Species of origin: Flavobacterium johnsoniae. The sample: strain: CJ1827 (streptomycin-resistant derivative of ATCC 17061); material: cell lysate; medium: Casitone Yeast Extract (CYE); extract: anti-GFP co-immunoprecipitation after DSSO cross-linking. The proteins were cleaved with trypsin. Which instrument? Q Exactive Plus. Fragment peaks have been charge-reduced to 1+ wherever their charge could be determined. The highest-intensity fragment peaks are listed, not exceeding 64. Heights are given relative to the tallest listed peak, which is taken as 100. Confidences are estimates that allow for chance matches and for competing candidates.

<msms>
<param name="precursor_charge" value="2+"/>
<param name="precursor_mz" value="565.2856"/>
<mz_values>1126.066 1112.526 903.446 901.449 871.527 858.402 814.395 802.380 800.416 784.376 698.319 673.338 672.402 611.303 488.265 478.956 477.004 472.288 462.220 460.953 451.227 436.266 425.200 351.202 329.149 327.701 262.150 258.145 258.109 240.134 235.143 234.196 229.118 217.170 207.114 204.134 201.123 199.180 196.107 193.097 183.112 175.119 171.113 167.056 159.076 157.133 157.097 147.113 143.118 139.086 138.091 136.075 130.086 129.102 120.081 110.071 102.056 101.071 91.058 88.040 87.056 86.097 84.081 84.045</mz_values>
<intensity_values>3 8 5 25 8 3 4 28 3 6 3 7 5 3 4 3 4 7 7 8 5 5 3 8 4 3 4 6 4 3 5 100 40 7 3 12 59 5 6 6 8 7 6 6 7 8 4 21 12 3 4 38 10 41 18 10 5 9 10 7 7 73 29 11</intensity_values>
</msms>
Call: DLVENAHFGK
Conf.: 0.99
Monoisotopic mass: 1128.5564 Da | Share of listed intensity explained: 54% | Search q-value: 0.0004 | Source protein: Acetylxylan esterase (Fjoh_4084, A5FCH2) | Location: 378-387 | Observed mass: 1128.557 Da
Peak identities: imm(L/I) = 86.097, a2 = 201.123, y1-18 = 129.102, b2 = 229.118, imm(K-17) = 84.081, y7 = 802.380, y8 = 901.449, y1 = 147.113, imm(F) = 120.081, y2 = 204.134, imm(E-18) = 84.045, imm(H) = 110.071, y1-17 = 130.086, y3 = 351.202, imm(N) = 87.056, y6 = 673.338, a1 = 88.040, y7-18 = 784.376, y8^2 = 451.227, imm(E) = 102.056, y4 = 488.265